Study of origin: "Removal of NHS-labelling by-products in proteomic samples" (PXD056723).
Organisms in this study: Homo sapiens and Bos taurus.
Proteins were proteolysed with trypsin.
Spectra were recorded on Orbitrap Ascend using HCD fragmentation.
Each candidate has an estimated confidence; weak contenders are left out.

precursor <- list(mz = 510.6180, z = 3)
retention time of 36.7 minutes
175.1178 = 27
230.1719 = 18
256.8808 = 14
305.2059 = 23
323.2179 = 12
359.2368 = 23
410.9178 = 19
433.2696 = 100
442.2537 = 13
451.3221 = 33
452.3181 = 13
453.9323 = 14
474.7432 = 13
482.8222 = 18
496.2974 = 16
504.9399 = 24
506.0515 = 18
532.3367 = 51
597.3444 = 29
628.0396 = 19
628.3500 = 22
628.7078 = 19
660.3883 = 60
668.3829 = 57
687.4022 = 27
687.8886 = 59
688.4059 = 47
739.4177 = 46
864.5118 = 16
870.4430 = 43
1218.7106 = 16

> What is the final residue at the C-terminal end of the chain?
Arginine (R)

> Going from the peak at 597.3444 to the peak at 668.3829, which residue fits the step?
Subtraction gives 71.0385, which matches the residue mass of alanine (A) (71.0371).

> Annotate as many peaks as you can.
175.1178: y1
359.2368: y3
433.2696: b1
496.2974: y4
504.9399: prec-NH3+++
532.3367: b2
597.3444: y5
660.3883: b3
668.3829: y6
739.4177: y7
870.4430: y8

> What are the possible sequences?
(+304.21)-QVQMAATHIAR
Estimated confidence: 99%
Lower-ranked matches: none

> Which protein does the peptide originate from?
Transcription initiation factor IIB (GTF2B, Q00403, Homo sapiens), residues 227 to 237 (not unique: other genes encoding it, 1).

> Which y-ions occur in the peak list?
y1, y3, y4, y5, y6, y7 and y8.